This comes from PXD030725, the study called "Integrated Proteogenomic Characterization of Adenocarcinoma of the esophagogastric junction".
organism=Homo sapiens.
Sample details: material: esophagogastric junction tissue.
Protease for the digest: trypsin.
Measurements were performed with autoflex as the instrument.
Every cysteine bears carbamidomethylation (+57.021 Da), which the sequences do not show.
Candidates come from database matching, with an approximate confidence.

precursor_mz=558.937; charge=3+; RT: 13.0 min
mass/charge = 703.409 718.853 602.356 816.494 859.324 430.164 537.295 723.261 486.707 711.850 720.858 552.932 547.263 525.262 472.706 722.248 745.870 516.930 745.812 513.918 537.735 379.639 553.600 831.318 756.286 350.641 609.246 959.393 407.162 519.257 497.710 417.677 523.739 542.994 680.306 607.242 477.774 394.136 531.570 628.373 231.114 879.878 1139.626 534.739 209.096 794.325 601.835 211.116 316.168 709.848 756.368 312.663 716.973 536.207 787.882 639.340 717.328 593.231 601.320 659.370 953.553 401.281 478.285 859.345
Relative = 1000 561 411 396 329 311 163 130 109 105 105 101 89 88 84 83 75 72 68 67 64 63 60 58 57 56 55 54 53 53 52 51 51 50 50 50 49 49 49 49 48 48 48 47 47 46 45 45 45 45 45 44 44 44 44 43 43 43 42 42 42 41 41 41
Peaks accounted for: y(3)+ = 401.28, y(6)+ = 602.36, y(7)+ = 703.41, y(8)+ = 816.49, y(9)+ = 953.55, y(11)+ = 1139.63, y(13)++ = 718.85, y(14)+++ = 525.26, b(4)+ = 536.21, b(5)+ = 607.24, b(7)+ = 859.32, b(7)++ = 430.16, b(8)++ = 486.71, y(13)-H2O++ = 709.85, a(2)+ = 211.12, parent-H2O+++ = 552.93
Match: THCHADHITGSGLLR (secure)
PTMs: only the fixed ones
Share of listed intensity explained: 56%
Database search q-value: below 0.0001
Protein match: Persulfide dioxygenase ETHE1, mitochondrial (ETHE1, O95571)
Residues: 78-92
Precursor neutral mass: 1673.789 Da
Specificity: one end was not made by the enzyme
Residues whose order the peaks leave open: C3-H4, G10-G12, L13-R15